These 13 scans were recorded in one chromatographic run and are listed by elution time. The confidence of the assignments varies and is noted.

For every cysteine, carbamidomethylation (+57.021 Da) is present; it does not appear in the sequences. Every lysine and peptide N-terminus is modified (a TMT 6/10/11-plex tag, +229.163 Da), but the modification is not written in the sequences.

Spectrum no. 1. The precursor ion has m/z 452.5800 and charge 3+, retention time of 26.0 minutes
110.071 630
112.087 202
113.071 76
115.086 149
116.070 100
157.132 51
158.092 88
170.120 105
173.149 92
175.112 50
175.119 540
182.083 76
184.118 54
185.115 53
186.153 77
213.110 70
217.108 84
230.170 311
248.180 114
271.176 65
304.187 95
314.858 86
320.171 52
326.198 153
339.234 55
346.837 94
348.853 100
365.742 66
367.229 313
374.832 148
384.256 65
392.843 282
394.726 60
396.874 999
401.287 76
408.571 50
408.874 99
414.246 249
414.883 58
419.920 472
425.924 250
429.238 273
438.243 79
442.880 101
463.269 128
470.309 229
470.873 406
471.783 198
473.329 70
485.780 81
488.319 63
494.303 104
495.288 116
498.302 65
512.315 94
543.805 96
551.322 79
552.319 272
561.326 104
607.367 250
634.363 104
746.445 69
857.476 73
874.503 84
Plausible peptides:
  HQRHS[Phospho]LLR: near certain
Elemental formula: C52[13C]4H96N20[15N]O16P
Calculated mass: 1354.7186 Da
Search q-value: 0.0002
Peak assignments:
* 175.119 = y1
* 401.287 = y3
* 367.229 = b1
* 184.118 = b1^2
* 495.288 = b2
* 326.198 = b3^2
* 394.726 = b4^2
* 158.092 = y1-NH3
* 271.176 = y2-NH3
* 384.256 = y3-NH3
* 470.309 = y4-H3PO4
* 607.367 = y5-H3PO4
* 304.187 = y5-H3PO4^2
* 634.363 = b3-NH3
* 857.476 = b5-H3PO4
* 429.238 = b5-H3PO4^2
* 485.780 = b6-H3PO4^2
* 339.234 = a1
* 419.920 = prec-H3PO4^3
* 110.071 = Imm-H
* 112.087 = Imm-R-NH3
* 230.170 = tag ion

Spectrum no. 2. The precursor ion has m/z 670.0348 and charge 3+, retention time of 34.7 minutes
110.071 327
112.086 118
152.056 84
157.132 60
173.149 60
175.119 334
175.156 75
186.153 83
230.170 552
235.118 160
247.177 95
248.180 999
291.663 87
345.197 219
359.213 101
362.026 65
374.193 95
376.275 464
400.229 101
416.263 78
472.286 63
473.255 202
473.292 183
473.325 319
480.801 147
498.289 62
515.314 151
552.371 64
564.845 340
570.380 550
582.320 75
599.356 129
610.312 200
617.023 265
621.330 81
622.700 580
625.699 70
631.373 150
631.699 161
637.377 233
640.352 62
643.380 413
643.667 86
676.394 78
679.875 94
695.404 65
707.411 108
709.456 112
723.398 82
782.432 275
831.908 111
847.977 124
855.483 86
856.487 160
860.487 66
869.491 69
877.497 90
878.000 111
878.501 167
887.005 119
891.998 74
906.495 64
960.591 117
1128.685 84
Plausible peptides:
  ERPTS[Phospho]PAPHRPPK: near certain
Elemental formula: C80[13C]8H145N24[15N]2O25P
Calculated mass: 2007.0821 Da
Peak assignments:
* 376.275 = y1
* 473.325 = y2
* 570.380 = y3
* 960.591 = y6
* 480.801 = y6^2
* 1128.685 = y8
* 564.845 = y8^2
* 359.213 = b1
* 515.314 = b2
* 552.371 = y3-H2O
* 709.456 = y4-NH3
* 472.286 = y6-NH3^2
* 599.356 = y9-H3PO4^2
* 498.289 = b2-NH3
* 695.404 = b4-H2O
* 782.432 = b5-H3PO4
* 637.377 = prec-H3PO4^3
* 110.071 = Imm-H
* 112.086 = Imm-R-NH3
* 230.170 = tag ion

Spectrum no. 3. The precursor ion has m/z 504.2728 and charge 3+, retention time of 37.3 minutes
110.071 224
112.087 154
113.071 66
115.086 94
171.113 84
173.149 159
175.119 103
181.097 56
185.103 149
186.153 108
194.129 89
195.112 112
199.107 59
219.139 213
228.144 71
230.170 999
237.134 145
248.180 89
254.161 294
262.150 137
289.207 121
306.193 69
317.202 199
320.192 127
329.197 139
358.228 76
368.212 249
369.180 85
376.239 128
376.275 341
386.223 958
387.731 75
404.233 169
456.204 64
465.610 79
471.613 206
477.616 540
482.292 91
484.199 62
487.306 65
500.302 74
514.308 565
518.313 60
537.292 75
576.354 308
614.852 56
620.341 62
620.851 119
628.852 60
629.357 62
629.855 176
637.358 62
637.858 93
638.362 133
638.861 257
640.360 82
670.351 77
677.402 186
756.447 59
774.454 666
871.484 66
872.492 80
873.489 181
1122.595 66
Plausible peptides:
  SS[Phospho]PRPTAEK: near certain
Elemental formula: C56[13C]8H110N15[15N]2O22P
Calculated mass: 1509.7958 Da
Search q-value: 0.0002
Peak assignments:
* 376.275 = y1
* 576.354 = y3
* 677.402 = y4
* 774.454 = y5
* 387.731 = y5^2
* 514.308 = y7^2
* 317.202 = b1
* 484.199 = b2
* 369.180 = b4^2
* 487.306 = y2-H2O
* 756.447 = y5-H2O
* 386.223 = b2-H3PO4
* 320.192 = b4-H3PO4^2
* 289.207 = a1
* 456.204 = a2
* 471.613 = prec-H3PO4^3
* 112.087 = Imm-R-NH3
* 230.170 = tag ion

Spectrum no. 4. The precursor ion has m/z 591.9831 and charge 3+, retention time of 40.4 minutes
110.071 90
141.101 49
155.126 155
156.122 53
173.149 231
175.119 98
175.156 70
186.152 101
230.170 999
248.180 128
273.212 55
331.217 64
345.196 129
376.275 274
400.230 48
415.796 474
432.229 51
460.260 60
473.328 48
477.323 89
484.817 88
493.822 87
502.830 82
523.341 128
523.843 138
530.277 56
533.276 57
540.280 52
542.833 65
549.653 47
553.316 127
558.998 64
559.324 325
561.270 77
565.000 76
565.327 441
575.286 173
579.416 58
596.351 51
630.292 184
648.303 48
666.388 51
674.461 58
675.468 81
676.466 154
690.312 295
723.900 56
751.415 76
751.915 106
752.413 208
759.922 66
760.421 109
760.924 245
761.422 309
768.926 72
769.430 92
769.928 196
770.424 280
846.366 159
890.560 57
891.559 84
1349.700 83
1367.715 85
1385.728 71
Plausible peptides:
  TEDDSS[Phospho]PKK: likely
  TEDDS[Phospho]SPKK: long shot
Peak assignments (top candidate):
* 376.275 = y1
* 415.796 = y3^2
* 331.217 = b1
* 460.260 = b2
* 575.286 = b3
* 690.312 = b4
* 493.822 = y5-H3PO4^2
* 846.366 = b6-H3PO4
* 559.324 = prec-H3PO4^3
* 230.170 = tag ion

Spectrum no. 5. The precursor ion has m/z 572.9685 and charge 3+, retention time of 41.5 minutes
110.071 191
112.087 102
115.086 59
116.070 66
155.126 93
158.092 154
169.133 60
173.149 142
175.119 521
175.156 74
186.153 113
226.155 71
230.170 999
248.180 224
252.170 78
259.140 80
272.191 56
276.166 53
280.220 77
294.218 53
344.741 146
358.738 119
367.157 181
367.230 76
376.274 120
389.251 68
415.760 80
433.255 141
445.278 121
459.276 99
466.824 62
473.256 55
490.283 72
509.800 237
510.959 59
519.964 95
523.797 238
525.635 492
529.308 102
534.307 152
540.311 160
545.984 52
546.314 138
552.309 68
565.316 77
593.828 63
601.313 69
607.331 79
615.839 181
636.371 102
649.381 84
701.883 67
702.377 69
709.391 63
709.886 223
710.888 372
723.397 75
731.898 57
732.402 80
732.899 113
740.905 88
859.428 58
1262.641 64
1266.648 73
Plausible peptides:
  KENSET[Phospho]TLTR: likely
  KENSETT[Phospho]LTR: long shot
Peak assignments (top candidate):
* 175.119 = y1
* 276.166 = y2
* 389.251 = y3
* 294.218 = b1^2
* 358.738 = b2^2
* 415.760 = b3^2
* 459.276 = b4^2
* 523.797 = b5^2
* 158.092 = y1-NH3
* 259.140 = y2-NH3
* 702.377 = y6-H3PO4
* 565.316 = b6-H3PO4^2
* 615.839 = b7-H3PO4^2
* 540.311 = prec-H3PO4^3
* 112.087 = Imm-R-NH3
* 230.170 = tag ion

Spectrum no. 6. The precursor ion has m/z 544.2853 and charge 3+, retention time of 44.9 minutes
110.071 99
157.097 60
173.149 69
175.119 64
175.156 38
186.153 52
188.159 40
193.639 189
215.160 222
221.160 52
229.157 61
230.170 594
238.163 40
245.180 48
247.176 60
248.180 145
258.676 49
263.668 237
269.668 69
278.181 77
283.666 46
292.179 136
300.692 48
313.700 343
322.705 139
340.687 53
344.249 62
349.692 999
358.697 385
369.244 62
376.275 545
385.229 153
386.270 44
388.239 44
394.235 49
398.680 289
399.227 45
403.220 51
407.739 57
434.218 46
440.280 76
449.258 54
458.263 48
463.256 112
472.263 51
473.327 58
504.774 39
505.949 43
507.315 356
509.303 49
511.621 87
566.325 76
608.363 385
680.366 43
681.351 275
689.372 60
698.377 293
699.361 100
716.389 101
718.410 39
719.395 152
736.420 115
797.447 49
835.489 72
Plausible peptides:
  RAS[Phospho]GDVQTMK: near certain
Elemental formula: C59[13C]8H118N17[15N]2O23PS
Calculated mass: 1629.8315 Da
Peak assignments:
* 376.275 = y1
* 507.315 = y2
* 608.363 = y3
* 736.420 = y4
* 835.489 = y5
* 386.270 = b1
* 193.639 = b1^2
* 229.157 = b2^2
* 398.680 = b5^2
* 718.410 = y4-H2O
* 719.395 = y4-NH3
* 440.280 = b2-NH3
* 263.668 = b3-H3PO4^2
* 292.179 = b4-H3PO4^2
* 698.377 = b5-H3PO4
* 349.692 = b5-H3PO4^2
* 797.447 = b6-H3PO4
* 399.227 = b6-H3PO4^2
* 463.256 = b7-H3PO4^2
* 511.621 = prec-H3PO4^3
* 230.170 = tag ion

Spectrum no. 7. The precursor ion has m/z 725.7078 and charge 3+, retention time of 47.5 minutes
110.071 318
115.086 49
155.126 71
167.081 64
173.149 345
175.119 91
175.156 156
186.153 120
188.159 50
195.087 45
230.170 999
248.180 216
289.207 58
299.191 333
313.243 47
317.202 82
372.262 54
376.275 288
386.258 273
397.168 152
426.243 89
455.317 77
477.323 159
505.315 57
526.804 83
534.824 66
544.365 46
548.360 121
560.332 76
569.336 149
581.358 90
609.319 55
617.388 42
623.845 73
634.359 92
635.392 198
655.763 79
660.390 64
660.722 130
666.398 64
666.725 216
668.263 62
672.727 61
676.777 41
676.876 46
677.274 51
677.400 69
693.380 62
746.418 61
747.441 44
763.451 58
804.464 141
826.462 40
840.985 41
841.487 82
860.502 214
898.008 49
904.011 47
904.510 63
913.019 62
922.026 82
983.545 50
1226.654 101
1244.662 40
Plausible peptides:
  S[Phospho]PKPAES[Phospho]PQSATK: near certain
Elemental formula: C80[13C]12H156N19[15N]3O33P2
Calculated mass: 2174.0994 Da
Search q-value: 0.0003
Peak assignments:
* 376.275 = y1
* 477.323 = y2
* 548.360 = y3
* 635.392 = y4
* 763.451 = y5
* 860.502 = y6
* 397.168 = b1
* 426.243 = b3^2
* 617.388 = y4-H2O
* 746.418 = y5-NH3
* 1226.654 = y10-H3PO4
* 840.985 = y12-H3PO4^2
* 609.319 = b7-H3PO4^2
* 230.170 = tag ion
* 841.487 = y12-H3PO4^2 iso1

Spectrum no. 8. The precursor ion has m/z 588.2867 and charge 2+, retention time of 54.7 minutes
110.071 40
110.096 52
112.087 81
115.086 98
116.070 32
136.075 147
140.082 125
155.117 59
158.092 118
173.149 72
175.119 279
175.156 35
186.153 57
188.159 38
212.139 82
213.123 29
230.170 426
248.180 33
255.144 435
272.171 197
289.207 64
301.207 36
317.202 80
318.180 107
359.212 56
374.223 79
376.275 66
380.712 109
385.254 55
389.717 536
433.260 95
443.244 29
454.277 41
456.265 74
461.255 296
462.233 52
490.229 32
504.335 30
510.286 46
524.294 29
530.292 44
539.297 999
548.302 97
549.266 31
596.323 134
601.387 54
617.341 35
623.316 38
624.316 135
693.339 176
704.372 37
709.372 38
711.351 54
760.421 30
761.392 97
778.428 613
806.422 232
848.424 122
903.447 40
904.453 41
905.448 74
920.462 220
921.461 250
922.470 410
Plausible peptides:
  SGSYS[Phospho]LPR: near certain
Elemental formula: C45[13C]4H80N12[15N]O18P
Calculated mass: 1174.5586 Da
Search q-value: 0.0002
Peak assignments:
* 175.119 = y1
* 272.171 = y2
* 385.254 = y3
* 317.202 = b1
* 374.223 = b2
* 461.255 = b3
* 624.316 = b4
* 158.092 = y1-NH3
* 255.144 = y2-NH3
* 454.277 = y4-H3PO4
* 617.341 = y5-H3PO4
* 704.372 = y6-H3PO4
* 761.392 = y7-H3PO4
* 443.244 = b3-H2O
* 693.339 = b5-H3PO4
* 806.422 = b6-H3PO4
* 289.207 = a1
* 433.260 = a3
* 596.323 = a4
* 539.297 = prec-H3PO4^2
* 112.087 = Imm-R-NH3
* 136.075 = Imm-Y
* 230.170 = tag ion

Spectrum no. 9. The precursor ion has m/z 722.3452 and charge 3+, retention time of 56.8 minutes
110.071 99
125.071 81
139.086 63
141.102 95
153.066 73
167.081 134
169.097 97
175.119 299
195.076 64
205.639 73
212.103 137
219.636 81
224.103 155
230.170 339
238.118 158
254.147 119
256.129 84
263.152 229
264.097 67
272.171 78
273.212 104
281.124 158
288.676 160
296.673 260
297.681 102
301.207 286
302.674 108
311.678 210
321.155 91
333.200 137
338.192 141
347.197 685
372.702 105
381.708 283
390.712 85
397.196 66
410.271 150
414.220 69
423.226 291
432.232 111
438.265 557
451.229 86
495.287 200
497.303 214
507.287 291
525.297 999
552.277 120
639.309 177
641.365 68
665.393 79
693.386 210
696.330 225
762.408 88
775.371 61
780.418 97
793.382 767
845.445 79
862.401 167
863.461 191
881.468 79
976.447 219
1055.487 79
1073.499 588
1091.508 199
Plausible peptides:
  AHSPASTLPNS[Phospho]PGSTFER: near certain
Elemental formula: C87[13C]4H143N25[15N]O33P
Calculated mass: 2164.0153 Da
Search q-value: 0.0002
Peak assignments:
* 175.119 = y1
* 451.229 = y3
* 552.277 = y4
* 639.309 = y5
* 696.330 = y6
* 793.382 = y7
* 397.196 = y7^2
* 301.207 = b1
* 438.265 = b2
* 219.636 = b2^2
* 525.297 = b3
* 263.152 = b3^2
* 311.678 = b4^2
* 693.386 = b5
* 347.197 = b5^2
* 780.418 = b6
* 390.712 = b6^2
* 881.468 = b7
* 775.371 = y7-H2O
* 862.401 = y8-H3PO4
* 976.447 = y9-H3PO4
* 1073.499 = y10-H3PO4
* 507.287 = b3-H2O
* 254.147 = b3-H2O^2
* 302.674 = b4-H2O^2
* 338.192 = b5-H2O^2
* 762.408 = b6-H2O
* 381.708 = b6-H2O^2
* 863.461 = b7-H2O
* 432.232 = b7-H2O^2
* 273.212 = a1
* 410.271 = a2
* 497.303 = a3
* 665.393 = a5
* 141.102 = int. PA-CO
* 169.097 = int. PA
* 212.103 = int. PN
* 238.118 = int. SPA-H2O
* 256.129 = int. SPA
* 110.071 = Imm-H
* 230.170 = tag ion

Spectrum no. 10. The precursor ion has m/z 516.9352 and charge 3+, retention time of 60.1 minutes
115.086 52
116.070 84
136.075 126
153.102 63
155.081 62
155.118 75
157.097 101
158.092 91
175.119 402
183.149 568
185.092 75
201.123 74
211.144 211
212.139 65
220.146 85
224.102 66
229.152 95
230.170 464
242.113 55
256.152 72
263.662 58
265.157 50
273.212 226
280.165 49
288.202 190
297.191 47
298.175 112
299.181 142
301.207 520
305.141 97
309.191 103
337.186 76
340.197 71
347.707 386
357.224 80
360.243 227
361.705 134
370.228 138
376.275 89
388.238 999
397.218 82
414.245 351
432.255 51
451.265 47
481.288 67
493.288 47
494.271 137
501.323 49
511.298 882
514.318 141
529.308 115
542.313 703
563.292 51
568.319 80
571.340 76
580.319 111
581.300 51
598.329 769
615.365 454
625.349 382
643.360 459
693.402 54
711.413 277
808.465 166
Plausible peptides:
  ASPGTPLSPGS[Phospho]LR: likely
  ASPGTPLS[Phospho]PGSLR: long shot
Peak assignments (top candidate):
* 175.119 = y1
* 288.202 = y2
* 305.141 = y5^2
* 301.207 = b1
* 388.238 = b2
* 542.313 = b4
* 643.360 = b5
* 158.092 = y1-NH3
* 357.224 = y3-H3PO4
* 414.245 = y4-H3PO4
* 511.298 = y5-H3PO4
* 256.152 = y5-H3PO4^2
* 598.329 = y6-H3PO4
* 711.413 = y7-H3PO4
* 808.465 = y8-H3PO4
* 370.228 = b2-H2O
* 625.349 = b5-H2O
* 273.212 = a1
* 360.243 = a2
* 514.318 = a4
* 615.365 = a5
* 155.081 = int. PG
* 157.097 = int. SP-CO
* 183.149 = int. PL-CO
* 185.092 = int. SP
* 201.123 = int. LS
* 211.144 = int. PL
* 224.102 = int. SPG-H2O
* 242.113 = int. SPG
* 280.165 = int. PLS-H2O
* 298.175 = int. PLS
* 230.170 = tag ion

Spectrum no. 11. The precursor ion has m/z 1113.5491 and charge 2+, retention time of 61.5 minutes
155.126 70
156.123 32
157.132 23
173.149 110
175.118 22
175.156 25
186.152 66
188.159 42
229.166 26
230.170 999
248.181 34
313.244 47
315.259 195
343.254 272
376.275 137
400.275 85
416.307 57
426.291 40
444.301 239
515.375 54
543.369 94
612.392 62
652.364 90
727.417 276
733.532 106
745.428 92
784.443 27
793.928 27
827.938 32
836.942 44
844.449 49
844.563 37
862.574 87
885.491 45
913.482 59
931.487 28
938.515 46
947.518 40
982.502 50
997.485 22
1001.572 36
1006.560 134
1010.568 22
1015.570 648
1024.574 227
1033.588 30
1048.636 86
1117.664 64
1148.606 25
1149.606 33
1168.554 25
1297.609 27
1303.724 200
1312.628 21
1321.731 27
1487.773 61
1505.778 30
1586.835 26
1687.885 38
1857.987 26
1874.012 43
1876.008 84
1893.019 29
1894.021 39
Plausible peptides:
  LTVS[Phospho]DGES[Phospho]GEEKK: near certain
Elemental formula: C80[13C]12H157N18[15N]3O37P2
Calculated mass: 2225.0838 Da
Peak assignments:
* 376.275 = y1
* 733.532 = y2
* 862.574 = y3
* 1048.636 = y5
* 343.254 = b1
* 444.301 = b2
* 543.369 = b3
* 844.563 = y3-H2O
* 1117.664 = y6-H3PO4
* 1303.724 = y8-H3PO4
* 652.364 = y8-H3PO4^2
* 426.291 = b2-H2O
* 612.392 = b4-H3PO4
* 727.417 = b5-H3PO4
* 784.443 = b6-H3PO4
* 913.482 = b7-H3PO4
* 315.259 = a1
* 416.307 = a2
* 515.375 = a3
* 230.170 = tag ion

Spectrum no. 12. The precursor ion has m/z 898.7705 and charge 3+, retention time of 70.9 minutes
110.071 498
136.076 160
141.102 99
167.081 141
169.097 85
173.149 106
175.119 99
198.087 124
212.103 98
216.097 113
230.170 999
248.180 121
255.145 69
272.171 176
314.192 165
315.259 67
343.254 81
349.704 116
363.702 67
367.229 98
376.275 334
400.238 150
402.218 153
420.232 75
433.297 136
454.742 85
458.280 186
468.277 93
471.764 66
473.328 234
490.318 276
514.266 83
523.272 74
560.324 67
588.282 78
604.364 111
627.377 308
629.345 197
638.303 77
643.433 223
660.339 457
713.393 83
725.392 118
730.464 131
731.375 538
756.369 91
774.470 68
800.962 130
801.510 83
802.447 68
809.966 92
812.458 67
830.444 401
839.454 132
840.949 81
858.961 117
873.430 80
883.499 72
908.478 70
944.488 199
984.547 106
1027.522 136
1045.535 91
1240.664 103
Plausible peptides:
  LDSDAVNTIESQSVS[Phospho]PDHNK: very likely
Elemental formula: C104[13C]8H183N28[15N]2O44P
Calculated mass: 2693.2951 Da
Peak assignments:
* 376.275 = y1
* 490.318 = y2
* 627.377 = y3
* 314.192 = y3^2
* 839.454 = y5
* 420.232 = y5^2
* 343.254 = b1
* 458.280 = b2
* 660.339 = b4
* 731.375 = b5
* 830.444 = b6
* 944.488 = b7
* 1045.535 = b8
* 908.478 = y6-H3PO4
* 454.742 = y6-H3PO4^2
* 1027.522 = b8-H2O
* 315.259 = a1
* 802.447 = a6
* 198.087 = int. NT-H2O
* 216.097 = int. NT
* 110.071 = Imm-H
* 230.170 = tag ion

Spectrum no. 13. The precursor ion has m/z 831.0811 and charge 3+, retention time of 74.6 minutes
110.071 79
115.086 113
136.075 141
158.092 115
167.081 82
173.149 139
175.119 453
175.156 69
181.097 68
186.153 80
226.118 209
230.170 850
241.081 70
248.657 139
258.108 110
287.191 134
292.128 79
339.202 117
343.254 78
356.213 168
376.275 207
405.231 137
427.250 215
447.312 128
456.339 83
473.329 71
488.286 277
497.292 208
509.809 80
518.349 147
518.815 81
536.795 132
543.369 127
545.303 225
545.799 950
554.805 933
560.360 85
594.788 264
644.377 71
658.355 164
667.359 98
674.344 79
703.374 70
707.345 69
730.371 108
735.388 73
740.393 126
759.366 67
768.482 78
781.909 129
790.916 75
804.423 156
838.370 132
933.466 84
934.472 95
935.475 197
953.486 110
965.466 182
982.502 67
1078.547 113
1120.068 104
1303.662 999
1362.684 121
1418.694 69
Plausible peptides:
  GS[Phospho]FKDDPQLYQEIQER: near certain
Elemental formula: C101[13C]8H170N25[15N]2O37P
Calculated mass: 2490.2198 Da
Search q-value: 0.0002
Peak assignments:
* 175.119 = y1
* 545.303 = y4
* 674.344 = y5
* 965.466 = y7
* 1078.547 = y8
* 1303.662 = y10
* 1418.694 = y11
* 287.191 = b1
* 594.788 = b6^2
* 707.345 = b8^2
* 158.092 = y1-NH3
* 356.213 = b2-H3PO4
* 488.286 = b5-H3PO4^2
* 545.799 = b6-H3PO4^2
* 658.355 = b8-H3PO4^2
* 339.202 = int. PQL
* 735.388 = int. FKDD
* 759.366 = int. PQLYQE
* 136.075 = Imm-Y
* 230.170 = tag ion

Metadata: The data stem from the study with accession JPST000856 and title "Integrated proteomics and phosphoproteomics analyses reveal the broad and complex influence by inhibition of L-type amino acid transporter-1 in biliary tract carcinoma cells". The sample analysed here came from Homo sapiens. Cells treated with JPH203 for 1 day; proteins digested, TMT-labelled, phosphopeptides enriched by immobilized metal affinity chromatography (IMAC) or whole proteome analysed; fractionated; LC-MS/MS on Q Exactive with MS2-based TMT quantitation. Sample conditions: strain: HuCCT1; material: biliary tract cancer cells; extract: IMAC phosphopeptide enrichment. The protein sample was treated with trypsin for digestion. Measurements were performed with Q Exactive as the instrument.